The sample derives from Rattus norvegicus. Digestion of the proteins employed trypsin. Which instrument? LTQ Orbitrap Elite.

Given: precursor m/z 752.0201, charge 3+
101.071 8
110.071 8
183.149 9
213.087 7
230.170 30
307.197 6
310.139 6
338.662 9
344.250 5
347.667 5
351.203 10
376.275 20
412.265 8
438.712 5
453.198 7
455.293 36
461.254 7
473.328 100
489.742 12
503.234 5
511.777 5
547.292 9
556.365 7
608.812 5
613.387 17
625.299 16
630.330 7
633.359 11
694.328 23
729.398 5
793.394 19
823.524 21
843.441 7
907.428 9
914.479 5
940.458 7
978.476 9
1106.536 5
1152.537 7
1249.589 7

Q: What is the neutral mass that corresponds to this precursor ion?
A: 2253.038 Da, found by subtracting 1.00728 from the m/z and multiplying the difference by 3.

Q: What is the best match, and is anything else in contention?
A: {"[TMT6plex]-RS[Phospho]PPEEPPDFC[Carbamidomethyl]C[Carbamidomethyl]PK[TMT6plex]": "confident"}

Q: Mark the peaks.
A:
- y1 +K[TMT6plex], 376.28
- y2 +P, 473.33
- y3 +C[Carbamidomethyl], 633.36
- y4 +C[Carbamidomethyl], 793.39
- y5 +F, 940.46
- y7 +PD, 1152.54
- y8 +P, 1249.59
- y8^2, 625.30
- b5^2, 438.71
- b6^2 +E, 503.23
- b2-H3PO4, 455.29
- b9-H3PO4^2, 608.81
- int. PD, 213.09
- int. PPD, 310.14
- int. PPEE, 453.20
- tag ion, 230.17

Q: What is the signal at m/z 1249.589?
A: You are looking at y8 at m/z 1249.589, which corresponds to the last 8 residues (PPDFCCPK), charge 1+.

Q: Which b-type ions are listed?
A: b5 and b6.

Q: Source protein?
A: NF-kappa-B essential modulator (Ikbkg, Q6TMG5), residues 379 to 392.